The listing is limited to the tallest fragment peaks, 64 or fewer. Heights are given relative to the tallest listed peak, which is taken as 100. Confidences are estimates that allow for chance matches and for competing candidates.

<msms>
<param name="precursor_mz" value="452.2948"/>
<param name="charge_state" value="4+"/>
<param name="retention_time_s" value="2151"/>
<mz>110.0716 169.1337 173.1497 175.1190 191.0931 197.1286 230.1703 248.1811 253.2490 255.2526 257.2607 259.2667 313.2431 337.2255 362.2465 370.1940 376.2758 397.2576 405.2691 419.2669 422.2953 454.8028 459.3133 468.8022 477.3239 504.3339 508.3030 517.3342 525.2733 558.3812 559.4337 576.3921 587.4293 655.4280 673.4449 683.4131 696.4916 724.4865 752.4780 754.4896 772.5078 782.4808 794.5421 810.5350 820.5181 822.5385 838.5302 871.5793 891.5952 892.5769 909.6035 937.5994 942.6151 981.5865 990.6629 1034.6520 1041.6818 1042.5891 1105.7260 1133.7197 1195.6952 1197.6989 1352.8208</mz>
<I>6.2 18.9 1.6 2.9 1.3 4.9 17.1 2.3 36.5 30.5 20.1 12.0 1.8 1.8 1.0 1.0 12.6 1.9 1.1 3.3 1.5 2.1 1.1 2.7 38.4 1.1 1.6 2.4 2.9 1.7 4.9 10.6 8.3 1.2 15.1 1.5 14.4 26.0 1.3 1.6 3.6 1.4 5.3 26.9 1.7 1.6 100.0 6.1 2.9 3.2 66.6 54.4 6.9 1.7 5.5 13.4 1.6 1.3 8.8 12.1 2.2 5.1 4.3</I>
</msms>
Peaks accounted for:
376.28: y1
477.32: y2
576.39: y3
673.44: y4
337.23: y4(2+)
772.51: y5
587.43: b1
724.49: b2
838.53: b3
937.60: b4
1034.65: b5
1133.72: b6
459.31: y2-H2O
558.38: y3-H2O
655.43: y4-H2O
820.52: b3-H2O
559.43: a1
696.49: a2
810.54: a3
909.60: a4
1105.73: a6
169.13: int. VP-CO
197.13: int. VP
110.07: H immonium
230.17: intact tag
Leading candidate: (tmt)-K(tmt)HNVPVPVTK(tmt), 0.99
PTMs: a TMT 6/10/11-plex tag on the N-terminus, a TMT 6/10/11-plex tag on K1 and a TMT 6/10/11-plex tag on K10
Intensity explained: 72%
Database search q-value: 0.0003
Precursor neutral mass: 1805.150 Da

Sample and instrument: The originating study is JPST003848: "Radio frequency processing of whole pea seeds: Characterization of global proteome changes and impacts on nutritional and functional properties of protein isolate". Sampled organism(s): Lathyrus oleraceus subsp. oleraceus. Conditions of this sample: material: seed protein isolate. The sample was digested using trypsin. The peptides were measured on Q Exactive.